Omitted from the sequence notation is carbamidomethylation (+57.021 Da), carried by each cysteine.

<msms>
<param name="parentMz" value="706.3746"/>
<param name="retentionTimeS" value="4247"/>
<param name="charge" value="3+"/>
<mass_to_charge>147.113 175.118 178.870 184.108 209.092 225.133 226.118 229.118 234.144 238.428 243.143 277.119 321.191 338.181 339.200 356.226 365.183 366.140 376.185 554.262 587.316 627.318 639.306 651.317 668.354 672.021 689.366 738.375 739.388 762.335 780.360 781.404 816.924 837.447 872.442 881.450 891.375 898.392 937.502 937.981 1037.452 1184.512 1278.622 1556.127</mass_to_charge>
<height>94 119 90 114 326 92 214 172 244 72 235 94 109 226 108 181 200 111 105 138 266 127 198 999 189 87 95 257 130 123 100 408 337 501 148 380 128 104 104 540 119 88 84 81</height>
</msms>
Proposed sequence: NKLEAPEPIDRNIYVMSK
Match probability: 0.99
Not ruled out: n/a
Error: +1.6 ppm
Explained intensity: 42%
Backbone bonds with an ion: 10 of 17
Protein's organism: Bacillus atrophaeus
Observed mass: 2116.102 Da
Annotated peaks: 147.11 (y1), 225.13 (b2-H2O), 226.12 (b2-NH3), 234.14 (y2), 243.14 (b2), 339.20 (b3-NH3), 356.23 (b3), 365.18 (y3), 627.32 (y5), 668.35 (y11++), 689.37 (b12++), 781.40 (y13++), 816.92 (y14++), 872.44 (y15-H2O++), 881.45 (y15++), 937.98 (y16++)
Likely co-fragmented peptide: IDFEQEPPM[Oxidation]YK, 2+, precursor 706.82. Ions: 229.12 (b2), 376.19 (b3), 554.26 (y4), 651.32 (y5), 780.36 (y6), 1037.45 (y8)

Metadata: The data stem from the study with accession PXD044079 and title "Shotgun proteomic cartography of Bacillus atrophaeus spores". The sample analysed here came from Bacillus atrophaeus ATCC 9372. Recorded for this sample: strain: ATCC 9372; material: spores; extract: SDS-PAGE single band, trypsin digest. Digested with trypsin. Data acquired on Q Exactive HF.